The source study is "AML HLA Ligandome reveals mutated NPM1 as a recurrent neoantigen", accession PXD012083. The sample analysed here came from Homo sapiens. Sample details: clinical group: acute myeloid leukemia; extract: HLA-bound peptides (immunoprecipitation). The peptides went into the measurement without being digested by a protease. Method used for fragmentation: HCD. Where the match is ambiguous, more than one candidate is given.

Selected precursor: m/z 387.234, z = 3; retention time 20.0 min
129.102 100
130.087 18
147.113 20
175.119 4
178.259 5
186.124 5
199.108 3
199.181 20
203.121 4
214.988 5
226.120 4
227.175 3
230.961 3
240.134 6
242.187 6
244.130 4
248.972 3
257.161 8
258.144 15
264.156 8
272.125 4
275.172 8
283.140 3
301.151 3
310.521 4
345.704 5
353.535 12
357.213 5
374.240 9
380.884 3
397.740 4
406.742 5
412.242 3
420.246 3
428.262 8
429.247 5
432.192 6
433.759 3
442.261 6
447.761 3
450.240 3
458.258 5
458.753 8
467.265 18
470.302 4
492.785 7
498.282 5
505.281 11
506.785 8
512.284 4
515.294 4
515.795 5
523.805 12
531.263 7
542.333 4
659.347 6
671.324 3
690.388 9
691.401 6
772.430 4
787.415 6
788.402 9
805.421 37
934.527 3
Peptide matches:
* ILKDGKMVQK (confidence 0.99)
Matched intensity: 70% | Protein match: ATP-binding cassette sub-family C member 4 (ABCC4, O15439) | Location: 605-614 | Neutral mass: 1158.680 Da
Annotated peaks:
129.102 100 y1-H2O
130.087 18 y1-NH3
147.113 20 y1
175.119 4 ?
178.259 5 ?
186.124 5 int. GK
199.108 3 ?
199.181 20 a2
203.121 4 ?
214.988 5 ?
226.120 4 ?
227.175 3 b2
230.961 3 ?
240.134 6 ?
242.187 6 int. LK
244.130 4 int. KD
248.972 3 ?
257.161 8 y2-H2O
258.144 15 y2-NH3
264.156 8 ?
272.125 4 ?
275.172 8 y2
283.140 3 ?
301.151 3 int. KDG
310.521 4 ?
345.704 5 y6^2
353.535 12 ?
357.213 5 y3-NH3
374.240 9 y3
380.884 3 ?
397.740 4 ?
406.742 5 ?
412.242 3 ?
420.246 3 ?
428.262 8 ?
429.247 5 int. KDGK
432.192 6 int. DGKM
433.759 3 ?
442.261 6 ?
447.761 3 ?
450.240 3 ?
458.258 5 y8-H2O^2
458.753 8 y8-NH3^2
467.265 18 y8^2
470.302 4 b4
492.785 7 ?
498.282 5 b9-H2O^2
505.281 11 y4
506.785 8 ?
512.284 4 ?
515.294 4 y9-NH3^2
515.795 5 y9-NH3^2 isotope
523.805 12 y9^2
531.263 7 ?
542.333 4 ?
659.347 6 ?
671.324 3 ?
690.388 9 y6
691.401 6 ?
772.430 4 ?
787.415 6 y7-H2O
788.402 9 y7-NH3
805.421 37 y7
934.527 3 ?